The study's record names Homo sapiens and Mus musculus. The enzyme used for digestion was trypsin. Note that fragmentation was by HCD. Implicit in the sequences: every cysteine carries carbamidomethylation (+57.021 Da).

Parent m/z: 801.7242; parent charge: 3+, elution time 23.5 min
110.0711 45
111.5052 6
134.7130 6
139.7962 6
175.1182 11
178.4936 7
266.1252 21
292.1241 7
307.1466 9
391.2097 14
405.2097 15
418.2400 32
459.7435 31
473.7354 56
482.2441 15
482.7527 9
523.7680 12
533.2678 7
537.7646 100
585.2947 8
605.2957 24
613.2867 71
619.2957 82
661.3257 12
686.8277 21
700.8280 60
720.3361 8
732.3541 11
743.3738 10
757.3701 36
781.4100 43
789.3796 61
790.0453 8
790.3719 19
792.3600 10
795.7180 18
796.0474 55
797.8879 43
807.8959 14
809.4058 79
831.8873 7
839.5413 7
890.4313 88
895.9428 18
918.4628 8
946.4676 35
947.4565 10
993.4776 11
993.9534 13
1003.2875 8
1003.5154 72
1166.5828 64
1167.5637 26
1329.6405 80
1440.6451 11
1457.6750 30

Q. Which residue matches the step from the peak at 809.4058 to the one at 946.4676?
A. Here the gap is 137.0618, a match for histidine (H) with its residue mass of 137.0589.

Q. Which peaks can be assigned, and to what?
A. 110.0711 [H immonium]; 175.1182 [y1]; 266.1252 [internal HQ]; 307.1466 [b5²⁺]; 405.2097 [b7²⁺]; 418.2400 [y4]; 473.7354 [b8²⁺]; 533.2678 [y5]; 537.7646 [b9²⁺]; 585.2947 [a5]; 613.2867 [b5]; 619.2957 [b10²⁺]; 661.3257 [y6]; 700.8280 [b11²⁺]; 732.3541 [y7]; 757.3701 [b12²⁺]; 781.4100 [a7]; 789.3796 [y8]; 795.7180 [precursor-H2O³⁺]; 796.0474 [precursor-NH3³⁺]; 797.8879 [y14²⁺]; 807.8959 [b13²⁺]; 809.4058 [b7]; 890.4313 [y9]; 895.9428 [y16²⁺]; 946.4676 [b8]; 993.4776 [b17²⁺]; 1003.5154 [y10]; 1166.5828 [y11]; 1329.6405 [y12]

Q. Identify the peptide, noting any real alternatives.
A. RMTSHPVHQYYLTGAQDGSVR - 99%

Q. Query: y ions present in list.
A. y1, y4, y5, y6, y7, y8, y9, y10, y11, y12, y14 and y16.

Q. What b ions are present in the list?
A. b5, b7, b8, b9, b10, b11, b12, b13 and b17.